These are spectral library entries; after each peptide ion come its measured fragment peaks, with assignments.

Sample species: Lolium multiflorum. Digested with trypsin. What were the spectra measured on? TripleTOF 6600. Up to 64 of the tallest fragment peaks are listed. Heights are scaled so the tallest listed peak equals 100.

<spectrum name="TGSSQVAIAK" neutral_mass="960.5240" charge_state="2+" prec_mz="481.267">
<mz>129.10 131.08 131.08 159.08 200.14 203.10 216.06 218.15 246.13 303.13 331.22 331.24 349.72 370.18 379.80 393.22 402.28 402.28 427.79 443.19 445.80 463.27 472.25 501.34 502.34 570.33 612.36 612.41 629.40 716.36 716.42 717.42 759.38 785.43 803.42 803.46 804.50 842.44 846.43 860.47 860.51</mz>
<ab>24.0 24.0 24.0 80.0 24.0 24.0 24.0 40.0 40.0 24.0 24.0 24.0 24.0 4.0 24.0 24.0 24.0 60.0 24.0 24.0 24.0 24.0 24.0 40.0 24.0 4.0 24.0 28.0 40.0 24.0 24.0 40.0 80.0 24.0 24.0 100.0 24.0 24.0 40.0 60.0 40.0</ab>
<ion>"y1-H2O" "" "a2" "b2" "y2-H2O" "" "" "y2" "" "int SSQ" "" "y3" "y7-H2O^2" "" "" "y8-H2O^2" "y4" "" "" "b5-H2O" "" "" "prec-H2O^2" "y5" "y5 isotope" "" "y6-NH3" "" "y6" "" "y7" "" "" "y8-H2O" "" "y8" "" "y9-H2O" "" "y9" ""</ion>
</spectrum>
Confidence: fairly confident